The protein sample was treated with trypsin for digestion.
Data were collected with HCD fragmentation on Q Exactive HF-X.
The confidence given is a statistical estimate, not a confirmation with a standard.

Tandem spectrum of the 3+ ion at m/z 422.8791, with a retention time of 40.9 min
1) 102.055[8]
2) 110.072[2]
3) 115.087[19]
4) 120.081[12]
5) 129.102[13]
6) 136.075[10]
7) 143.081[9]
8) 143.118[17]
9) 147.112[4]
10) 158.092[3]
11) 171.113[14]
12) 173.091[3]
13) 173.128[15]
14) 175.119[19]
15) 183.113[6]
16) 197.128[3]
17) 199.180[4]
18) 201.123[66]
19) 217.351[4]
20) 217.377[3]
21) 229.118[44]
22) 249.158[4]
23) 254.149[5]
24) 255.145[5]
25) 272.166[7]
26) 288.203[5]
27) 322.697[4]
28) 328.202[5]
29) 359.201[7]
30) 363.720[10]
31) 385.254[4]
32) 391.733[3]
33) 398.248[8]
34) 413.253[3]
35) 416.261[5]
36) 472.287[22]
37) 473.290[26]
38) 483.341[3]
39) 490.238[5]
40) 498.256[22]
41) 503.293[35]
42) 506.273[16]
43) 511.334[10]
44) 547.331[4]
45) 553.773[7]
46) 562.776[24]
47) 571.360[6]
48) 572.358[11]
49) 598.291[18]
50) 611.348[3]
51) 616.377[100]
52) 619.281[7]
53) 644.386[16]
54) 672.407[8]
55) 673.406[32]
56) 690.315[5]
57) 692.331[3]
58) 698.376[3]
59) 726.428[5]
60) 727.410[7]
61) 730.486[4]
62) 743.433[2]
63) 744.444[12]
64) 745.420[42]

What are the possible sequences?
AAEFRADFPSR (confident, 98%)

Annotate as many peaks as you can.
imm. E 102.055, a(2) 115.087, imm. F 120.081, b(2) 143.081, y(1)-17 158.092, y(1) 175.119, y(3) 359.201, y(8)^2+ 498.256, y(4) 506.273, y(9)-18^2+ 553.773, y(9)^2+ 562.776, y(10)^2+ 598.291, y(6) 692.331
Probably co-isolated: VELSQLR (2+, m/z 422.75): b(2) 229.118, y(2) 288.203, y(3) 416.261, y(4) 503.293, y(5) 616.377, y(6) 745.420